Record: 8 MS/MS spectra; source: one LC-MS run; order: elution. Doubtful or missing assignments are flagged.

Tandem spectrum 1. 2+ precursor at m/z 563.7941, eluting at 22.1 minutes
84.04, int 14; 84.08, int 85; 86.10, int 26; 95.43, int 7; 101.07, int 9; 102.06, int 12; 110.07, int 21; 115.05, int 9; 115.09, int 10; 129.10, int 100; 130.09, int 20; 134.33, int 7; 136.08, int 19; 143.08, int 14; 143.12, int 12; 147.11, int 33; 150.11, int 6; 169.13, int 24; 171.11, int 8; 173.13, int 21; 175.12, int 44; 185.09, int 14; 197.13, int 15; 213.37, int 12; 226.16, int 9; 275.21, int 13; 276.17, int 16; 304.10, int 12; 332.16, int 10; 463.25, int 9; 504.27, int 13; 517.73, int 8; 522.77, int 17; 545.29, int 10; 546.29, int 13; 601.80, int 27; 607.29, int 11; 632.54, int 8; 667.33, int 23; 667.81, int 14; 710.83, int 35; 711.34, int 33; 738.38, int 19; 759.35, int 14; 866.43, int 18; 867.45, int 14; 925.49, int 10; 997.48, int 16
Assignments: Imm-K-NH3 (84.08) | y1 (175.12) | Imm-L/I (86.10) | y5 (667.33) | Imm-Y (136.08) | y6 (738.38) | y7 (866.43) | y8 (997.48) | Imm-E-H2O (84.04) | y4 (504.27) | Imm-E (102.06) | Imm-Q (101.07)
Rank 1: KMQAYLSER at M+1
Match confidence: secure
Modified residues: none | Calculated monoisotopic mass: 1124.5648 Da

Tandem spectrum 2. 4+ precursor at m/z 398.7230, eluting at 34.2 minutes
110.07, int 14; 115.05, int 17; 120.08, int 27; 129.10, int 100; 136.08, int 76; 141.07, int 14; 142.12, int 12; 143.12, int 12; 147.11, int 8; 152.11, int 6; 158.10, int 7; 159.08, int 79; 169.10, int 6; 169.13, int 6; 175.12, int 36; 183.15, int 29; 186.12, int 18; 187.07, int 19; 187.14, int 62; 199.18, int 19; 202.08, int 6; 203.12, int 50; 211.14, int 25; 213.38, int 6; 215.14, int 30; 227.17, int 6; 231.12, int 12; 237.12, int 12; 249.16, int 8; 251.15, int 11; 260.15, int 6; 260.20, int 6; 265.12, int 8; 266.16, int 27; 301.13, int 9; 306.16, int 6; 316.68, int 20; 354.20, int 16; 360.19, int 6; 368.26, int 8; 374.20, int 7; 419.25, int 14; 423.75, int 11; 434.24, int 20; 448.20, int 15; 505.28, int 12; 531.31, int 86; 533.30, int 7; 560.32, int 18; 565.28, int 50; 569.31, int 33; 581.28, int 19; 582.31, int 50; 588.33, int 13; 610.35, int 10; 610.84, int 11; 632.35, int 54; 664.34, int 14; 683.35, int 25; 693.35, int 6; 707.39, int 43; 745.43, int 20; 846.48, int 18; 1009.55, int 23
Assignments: y4 (531.31) | a2 (159.08) | Imm-Y (136.08) | y5 (632.35) | y1 (175.12) | y4^2 (266.16) | y8 (1009.55) | y6 (745.43) | y5^2 (316.68) | b2 (187.07) | y7 (846.48) | y8^2 (505.28) | y10^2 isotope (610.84) | y7^2 (423.75) | y10^2 (610.35) | int. PLY (374.20)
Rank 1: DAGKPLYTITPMKR at M+1
Match confidence: secure
Modified residues: none | Calculated monoisotopic mass: 1589.8599 Da

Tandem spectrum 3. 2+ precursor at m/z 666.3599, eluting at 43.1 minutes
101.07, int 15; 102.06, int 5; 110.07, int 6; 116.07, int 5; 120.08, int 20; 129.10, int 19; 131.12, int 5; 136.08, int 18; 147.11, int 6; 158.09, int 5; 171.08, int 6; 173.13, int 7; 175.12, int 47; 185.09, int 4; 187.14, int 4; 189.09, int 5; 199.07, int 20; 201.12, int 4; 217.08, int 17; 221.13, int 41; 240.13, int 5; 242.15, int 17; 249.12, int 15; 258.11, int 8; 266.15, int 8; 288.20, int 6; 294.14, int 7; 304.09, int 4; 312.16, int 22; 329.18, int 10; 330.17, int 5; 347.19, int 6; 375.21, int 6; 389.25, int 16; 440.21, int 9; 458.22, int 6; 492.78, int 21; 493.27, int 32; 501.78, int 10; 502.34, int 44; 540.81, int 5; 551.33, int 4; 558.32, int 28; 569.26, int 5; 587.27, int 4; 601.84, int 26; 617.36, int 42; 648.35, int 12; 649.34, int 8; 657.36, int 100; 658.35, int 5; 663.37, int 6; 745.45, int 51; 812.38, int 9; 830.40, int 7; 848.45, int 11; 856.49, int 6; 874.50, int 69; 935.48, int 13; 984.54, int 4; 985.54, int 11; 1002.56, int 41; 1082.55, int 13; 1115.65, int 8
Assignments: precursor-H2O^2 (657.36) | y7 (874.50) | y6 (745.45) | y1 (175.12) | y4 (502.34) | y5 (617.36) | y8 (1002.56) | y8-NH3^2 (493.27) | y9^2 (558.32) | y10^2 (601.84) | b3-H2O (312.16) | y8-H2O^2 (492.78) | b2-H2O (199.07) | int. LQ (242.15) | b2 (217.08) | y3 (389.25) | Imm-Q (101.07) | y8-NH3 (985.54) | y8^2 (501.78) | int. SLQ (329.18) | b4-H2O (440.21) | b7-H2O (812.38) | int. QE (258.11) | y9 (1115.65) | int. SL-CO (173.13) | b4 (458.22) | y2 (288.20) | y7-H2O (856.49) | a2 (189.09) | a1 (102.06) | b3 (330.17) | y1-NH3 (158.09) | b5-H2O (569.26) | y8-H2O (984.54) | int. SL (201.12) | b5 (587.27)
Rank 1: ESLQEKDLTIR
Match confidence: secure
Modified residues: none | Calculated monoisotopic mass: 1330.7092 Da | Cleavage: one end was not made by the enzyme

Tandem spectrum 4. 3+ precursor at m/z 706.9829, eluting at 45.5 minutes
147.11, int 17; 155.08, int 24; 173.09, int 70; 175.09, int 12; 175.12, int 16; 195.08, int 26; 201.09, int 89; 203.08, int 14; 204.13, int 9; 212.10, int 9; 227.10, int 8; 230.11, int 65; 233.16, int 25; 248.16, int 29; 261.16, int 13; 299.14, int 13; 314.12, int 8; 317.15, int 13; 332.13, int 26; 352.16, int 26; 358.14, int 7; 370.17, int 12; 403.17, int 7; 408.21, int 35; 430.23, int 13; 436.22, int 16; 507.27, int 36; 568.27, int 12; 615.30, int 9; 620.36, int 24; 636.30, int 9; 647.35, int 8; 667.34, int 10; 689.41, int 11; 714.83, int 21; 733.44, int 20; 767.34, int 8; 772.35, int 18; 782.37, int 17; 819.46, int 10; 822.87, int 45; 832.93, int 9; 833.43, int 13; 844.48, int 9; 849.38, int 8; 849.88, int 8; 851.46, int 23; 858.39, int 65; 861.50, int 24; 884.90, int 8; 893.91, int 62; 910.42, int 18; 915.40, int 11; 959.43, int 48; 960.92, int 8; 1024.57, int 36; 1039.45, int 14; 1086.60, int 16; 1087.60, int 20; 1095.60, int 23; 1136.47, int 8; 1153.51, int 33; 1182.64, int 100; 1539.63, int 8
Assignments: b2 (201.09) | a2 (173.09) | y16^2 (858.39) | y17^2 (893.91) | y18^2 (959.43) | y15^2 (822.87) | y2 (248.16) | b3 (332.13) | y13^2 (714.83) | y14^2 (772.35) | y1 (147.11) | y4 (436.22) | int. MA (203.08) | int. MA-CO (175.09) | y6 (636.30) | y16-H2O^2 (849.38) | y17-H2O^2 (884.90) | y7 (767.34) | b3-H2O (314.12) | y16-NH3^2 (849.88) | b4 (403.17)
Rank 1: AEMAATDAERGTFMEAGMTK at M+1
Match confidence: secure
Modified residues: none | Calculated monoisotopic mass: 2116.9228 Da

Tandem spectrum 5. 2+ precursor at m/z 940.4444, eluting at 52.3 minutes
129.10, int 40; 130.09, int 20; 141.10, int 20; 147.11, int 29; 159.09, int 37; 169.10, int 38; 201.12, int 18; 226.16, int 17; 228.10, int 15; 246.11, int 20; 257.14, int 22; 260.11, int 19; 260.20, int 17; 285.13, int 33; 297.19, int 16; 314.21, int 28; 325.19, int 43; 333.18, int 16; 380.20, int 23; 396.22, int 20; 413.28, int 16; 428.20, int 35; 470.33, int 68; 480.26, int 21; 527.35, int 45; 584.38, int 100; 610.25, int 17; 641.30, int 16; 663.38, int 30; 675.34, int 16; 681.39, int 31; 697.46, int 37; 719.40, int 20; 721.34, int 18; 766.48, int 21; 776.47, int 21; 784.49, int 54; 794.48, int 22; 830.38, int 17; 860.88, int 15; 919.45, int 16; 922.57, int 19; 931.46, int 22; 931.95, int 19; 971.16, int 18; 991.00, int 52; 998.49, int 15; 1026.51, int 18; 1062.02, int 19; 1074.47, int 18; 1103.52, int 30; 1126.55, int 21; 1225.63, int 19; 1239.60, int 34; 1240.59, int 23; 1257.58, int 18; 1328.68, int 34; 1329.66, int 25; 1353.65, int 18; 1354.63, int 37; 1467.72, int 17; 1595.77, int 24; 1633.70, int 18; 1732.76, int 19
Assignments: no assignments
Rank 1: none found

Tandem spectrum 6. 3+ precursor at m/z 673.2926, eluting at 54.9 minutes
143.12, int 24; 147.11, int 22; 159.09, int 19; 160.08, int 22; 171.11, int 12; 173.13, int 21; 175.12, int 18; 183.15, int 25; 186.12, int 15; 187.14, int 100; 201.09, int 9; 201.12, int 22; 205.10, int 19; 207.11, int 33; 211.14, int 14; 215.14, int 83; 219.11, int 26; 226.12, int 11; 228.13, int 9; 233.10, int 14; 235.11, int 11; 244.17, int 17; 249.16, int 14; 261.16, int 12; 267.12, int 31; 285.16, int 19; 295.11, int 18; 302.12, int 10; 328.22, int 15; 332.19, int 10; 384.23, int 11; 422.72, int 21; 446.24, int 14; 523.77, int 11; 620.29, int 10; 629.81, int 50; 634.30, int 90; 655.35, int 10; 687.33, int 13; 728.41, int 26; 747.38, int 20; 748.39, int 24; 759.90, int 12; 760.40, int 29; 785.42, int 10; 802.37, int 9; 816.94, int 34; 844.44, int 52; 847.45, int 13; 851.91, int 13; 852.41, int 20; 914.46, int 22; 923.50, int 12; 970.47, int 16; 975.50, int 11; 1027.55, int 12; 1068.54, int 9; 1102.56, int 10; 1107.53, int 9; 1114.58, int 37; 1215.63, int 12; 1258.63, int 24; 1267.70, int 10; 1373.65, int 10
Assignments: y7 (634.30) | y9 (844.44) | a2 (267.12) | y8 isotope (748.39) | y1 (147.11) | y9^2 (422.72) | y8 (747.38) | b2 (295.11) | y2-H2O (186.12) | y3 (261.16) | y4 (332.19)
Rank 1: YMMNLDM[Oxidation]SGNPIGMNAGGK at M+1
Match confidence: uncertain
Lower-ranked matches: YMM[Oxidation]NLDMSGNPIGMNAGGK at M+1 (outside chance)
Positional isomers that this scan does not fully resolve.

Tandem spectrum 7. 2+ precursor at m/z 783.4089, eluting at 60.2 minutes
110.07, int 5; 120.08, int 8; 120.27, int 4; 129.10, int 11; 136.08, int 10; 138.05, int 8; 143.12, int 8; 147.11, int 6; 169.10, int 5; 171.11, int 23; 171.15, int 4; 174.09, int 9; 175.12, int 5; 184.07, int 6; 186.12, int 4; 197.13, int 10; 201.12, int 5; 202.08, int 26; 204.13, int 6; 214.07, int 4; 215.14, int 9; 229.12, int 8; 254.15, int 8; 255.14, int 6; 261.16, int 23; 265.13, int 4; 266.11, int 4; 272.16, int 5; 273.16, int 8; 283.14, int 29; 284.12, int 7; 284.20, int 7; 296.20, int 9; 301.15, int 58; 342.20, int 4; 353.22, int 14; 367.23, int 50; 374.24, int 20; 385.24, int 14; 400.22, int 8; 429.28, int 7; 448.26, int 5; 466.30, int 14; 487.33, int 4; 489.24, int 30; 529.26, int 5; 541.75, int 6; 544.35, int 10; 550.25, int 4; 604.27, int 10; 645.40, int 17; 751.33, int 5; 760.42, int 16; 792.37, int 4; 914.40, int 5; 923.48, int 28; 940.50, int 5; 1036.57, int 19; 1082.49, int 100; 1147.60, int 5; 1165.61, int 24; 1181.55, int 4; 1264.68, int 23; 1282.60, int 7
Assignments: b3 (301.15) | b3-H2O (283.14) | y9 (923.48) | b2 (202.08) | y11 (1165.61) | y3 (261.16) | int. GI (171.11) | y12 (1264.68) | y4 (374.24) | y10 (1036.57) | y7 (645.40) | y8 (760.42) | int. TGII (385.24) | y1-H2O (129.10) | Imm-Y (136.08) | y6 (544.35) | a2 (174.09) | int. GI-CO (143.12) | b4 (400.22) | int. VE (229.12) | a3 (273.16) | int. TGI-H2O (254.15) | int. GII (284.20) | b2-H2O (184.07) | y1 (147.11) | y2 (204.13) | y11-H2O (1147.60) | int. TGI (272.16) | int. VE-CO (201.12) | b5 (529.26) | y2-H2O (186.12) | int. VEL (342.20) | y5 (487.33)
Rank 1: NSVVELYDTGIIGGK at M+1
Match confidence: probable
Modified residues: none | Calculated monoisotopic mass: 1563.8144 Da

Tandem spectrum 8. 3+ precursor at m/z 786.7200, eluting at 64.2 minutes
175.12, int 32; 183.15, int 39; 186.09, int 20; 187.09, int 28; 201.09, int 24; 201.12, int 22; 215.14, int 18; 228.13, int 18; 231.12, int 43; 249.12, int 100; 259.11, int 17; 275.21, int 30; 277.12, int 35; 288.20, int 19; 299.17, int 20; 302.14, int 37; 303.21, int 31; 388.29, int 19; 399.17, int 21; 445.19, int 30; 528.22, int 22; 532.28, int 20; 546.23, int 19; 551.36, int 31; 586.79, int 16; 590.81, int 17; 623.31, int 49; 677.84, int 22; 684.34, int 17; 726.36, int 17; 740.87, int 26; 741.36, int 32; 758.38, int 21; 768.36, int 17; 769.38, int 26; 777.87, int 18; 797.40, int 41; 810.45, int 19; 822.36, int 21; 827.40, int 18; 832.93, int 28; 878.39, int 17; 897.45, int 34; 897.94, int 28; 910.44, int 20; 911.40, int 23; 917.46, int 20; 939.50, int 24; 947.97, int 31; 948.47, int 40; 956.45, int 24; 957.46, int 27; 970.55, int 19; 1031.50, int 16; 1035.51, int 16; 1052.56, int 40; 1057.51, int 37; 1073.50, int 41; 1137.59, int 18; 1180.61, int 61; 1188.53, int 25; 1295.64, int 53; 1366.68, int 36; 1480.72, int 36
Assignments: a2 (249.12) | y10 (1180.61) | y11 (1295.64) | y14^2 (797.40) | y8 (1052.56) | y17^2 isotope (948.47) | int. TEA (302.14) | y12 (1366.68) | y13 (1480.72) | b2 (277.12) | y16^2 (897.45) | y13^2 isotope (741.36) | y4 (551.36) | y17^2 (947.97) | b3-H2O (445.19) | y2 (275.21) | y15^2 (832.93) | y13^2 (740.87) | int. EA (201.09) | int. NA (186.09) | int. ALN (299.17) | b4-H2O (546.23) | y6 (810.45) | y3 (388.29) | int. LN (228.13) | b2-H2O (259.11) | y10^2 (590.81)
Rank 1: EFWTEALNADGANQMQYLKK at M+1
Match confidence: probable
Modified residues: none | Calculated monoisotopic mass: 2356.1158 Da

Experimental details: The biological source of the sample is Maribacter sp. MAR_2009_72. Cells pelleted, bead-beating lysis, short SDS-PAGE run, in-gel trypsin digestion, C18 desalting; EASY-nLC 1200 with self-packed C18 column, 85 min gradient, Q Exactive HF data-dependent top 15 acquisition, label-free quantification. Recorded for this sample: strain: MAR_2009_72 (DSM 29384); material: cells; medium: HaHa_100V with 0.3 g/L casamino acids; treatment: galactose; dose: 2 g/L; time: harvest at OD600 0.25. Proteins were subjected to digestion with trypsin. Spectra were acquired by HCD fragmentation; the instrument was Q Exactive HF.